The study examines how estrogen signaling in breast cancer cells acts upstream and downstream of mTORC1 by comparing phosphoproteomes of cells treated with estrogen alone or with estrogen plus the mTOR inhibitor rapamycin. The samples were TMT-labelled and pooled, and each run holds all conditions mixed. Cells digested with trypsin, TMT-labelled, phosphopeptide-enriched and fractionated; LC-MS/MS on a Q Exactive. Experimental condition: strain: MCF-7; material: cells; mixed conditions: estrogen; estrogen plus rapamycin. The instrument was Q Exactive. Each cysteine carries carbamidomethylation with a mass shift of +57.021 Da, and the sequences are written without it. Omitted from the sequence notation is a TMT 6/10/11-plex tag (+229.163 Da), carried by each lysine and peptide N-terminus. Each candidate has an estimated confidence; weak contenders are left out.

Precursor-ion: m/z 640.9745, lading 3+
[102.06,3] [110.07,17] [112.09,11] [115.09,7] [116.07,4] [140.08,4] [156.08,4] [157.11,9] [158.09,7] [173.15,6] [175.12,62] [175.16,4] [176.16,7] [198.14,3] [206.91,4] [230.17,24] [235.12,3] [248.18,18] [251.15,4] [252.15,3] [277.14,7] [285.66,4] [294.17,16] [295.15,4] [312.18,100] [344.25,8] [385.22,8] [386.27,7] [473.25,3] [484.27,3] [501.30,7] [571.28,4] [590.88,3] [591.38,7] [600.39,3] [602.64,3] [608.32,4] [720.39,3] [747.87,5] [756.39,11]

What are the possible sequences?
{"RDS(+79.97)LEEGELRDHR": 0.99}

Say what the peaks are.
175.12 → y1
312.18 → y2
386.27 → b1
501.30 → b2
251.15 → b2^2+
157.11 → y1-H2O
158.09 → y1-NH3
294.17 → y2-H2O
295.15 → y2-NH3
484.27 → b2-NH3
285.66 → b3-H3PO4^2+
756.39 → b11-H3PO4^2+
608.32 → p-H3PO4^3+
385.22 → internal LRD
102.06 → Imm-E
110.07 → Imm-H
112.09 → Imm-R-NH3
230.17 → cleaved tag

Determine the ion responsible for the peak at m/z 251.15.
The m/z 251.15 peak is b2^2+, meaning the first 2 residues (RD), charge 2+.

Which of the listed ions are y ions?
y1 and y2.

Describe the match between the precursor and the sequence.
Calculated m/z 640.9757 implies an error of -1.9 ppm.

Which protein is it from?
Cyclin-dependent kinase 11B (CDK11B, P21127), residues 45 to 57.